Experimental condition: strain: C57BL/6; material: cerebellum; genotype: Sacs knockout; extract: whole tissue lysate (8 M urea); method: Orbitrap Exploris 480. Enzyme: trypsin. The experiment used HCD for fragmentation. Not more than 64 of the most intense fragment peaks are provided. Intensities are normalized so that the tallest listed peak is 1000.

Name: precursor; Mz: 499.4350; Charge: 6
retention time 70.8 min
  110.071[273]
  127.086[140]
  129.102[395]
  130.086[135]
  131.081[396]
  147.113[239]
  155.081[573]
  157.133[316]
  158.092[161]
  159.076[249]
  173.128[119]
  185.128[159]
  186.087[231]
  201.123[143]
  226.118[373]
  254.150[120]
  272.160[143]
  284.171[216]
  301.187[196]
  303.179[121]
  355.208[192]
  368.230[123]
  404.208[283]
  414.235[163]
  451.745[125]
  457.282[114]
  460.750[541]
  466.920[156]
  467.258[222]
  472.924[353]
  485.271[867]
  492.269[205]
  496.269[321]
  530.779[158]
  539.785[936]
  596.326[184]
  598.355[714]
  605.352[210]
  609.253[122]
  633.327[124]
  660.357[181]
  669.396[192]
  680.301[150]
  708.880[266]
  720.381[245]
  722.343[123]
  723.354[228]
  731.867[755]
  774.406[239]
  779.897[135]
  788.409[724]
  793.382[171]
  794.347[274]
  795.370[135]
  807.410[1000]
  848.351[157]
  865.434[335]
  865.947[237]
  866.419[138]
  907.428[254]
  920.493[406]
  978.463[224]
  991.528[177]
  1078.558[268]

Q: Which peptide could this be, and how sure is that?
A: KVADALANAAGHLDDLPGALSALSDLHAHK, probability 0.99

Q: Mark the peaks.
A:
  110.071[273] immonium H
  127.086[140] int. PG-CO
  129.102[395] y1-H2O
  130.086[135] y1-NH3
  131.081[396] int. SA-CO
  147.113[239] y1
  155.081[573] int. PG
  157.133[316] int. AL-CO
  158.092[161] int. AN-CO
  159.076[249] int. SA
  173.128[119] int. LS-CO
  185.128[159] int. AL
  186.087[231] int. AN
  201.123[143] int. LS
  226.118[373] int. PGA
  254.150[120] int. ALS-H2O
  272.160[143] int. ALS
  284.171[216] y2
  301.187[196] n/a
  303.179[121] y5 2+
  355.208[192] y3
  368.230[123] n/a
  404.208[283] y7 2+
  414.235[163] b4
  451.745[125] y8-H2O 2+
  457.282[114] n/a
  460.750[541] y8 2+
  466.920[156] n/a
  467.258[222] b5-H2O
  472.924[353] y14 3+
  485.271[867] b5
  492.269[205] y4
  496.269[321] y9 2+
  530.779[158] y10-H2O 2+
  539.785[936] y10 2+
  596.326[184] y11 2+
  598.355[714] b6
  605.352[210] y5
  609.253[122] n/a
  633.327[124] n/a
  660.357[181] y13 2+
  669.396[192] b7
  680.301[150] n/a
  708.880[266] y14 2+
  720.381[245] y6
  722.343[123] n/a
  723.354[228] b15-NH3 2+
  731.867[755] b15 2+
  774.406[239] n/a
  779.897[135] b16-NH3 2+
  788.409[724] b16 2+
  793.382[171] n/a
  794.347[274] n/a
  795.370[135] n/a
  807.410[1000] y7
  848.351[157] n/a
  865.434[335] n/a
  865.947[237] n/a
  866.419[138] n/a
  907.428[254] n/a
  920.493[406] y8
  978.463[224] n/a
  991.528[177] y9
  1078.558[268] y10

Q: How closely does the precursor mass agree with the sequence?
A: Calculated m/z 499.4335 implies an error of +3.0 ppm.

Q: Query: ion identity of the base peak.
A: That peak, m/z 807.410, is y7: the last 7 residues (SDLHAHK), charge 1+.

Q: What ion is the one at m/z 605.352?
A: The ion at m/z 605.352 is y5, corresponding to the last 5 residues (LHAHK), charge 1+.

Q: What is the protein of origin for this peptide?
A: Alpha globin 1 (Hba-a1, Q91VB8, Mus musculus), residues 62 to 91 (other genes whose proteins hold it: 5).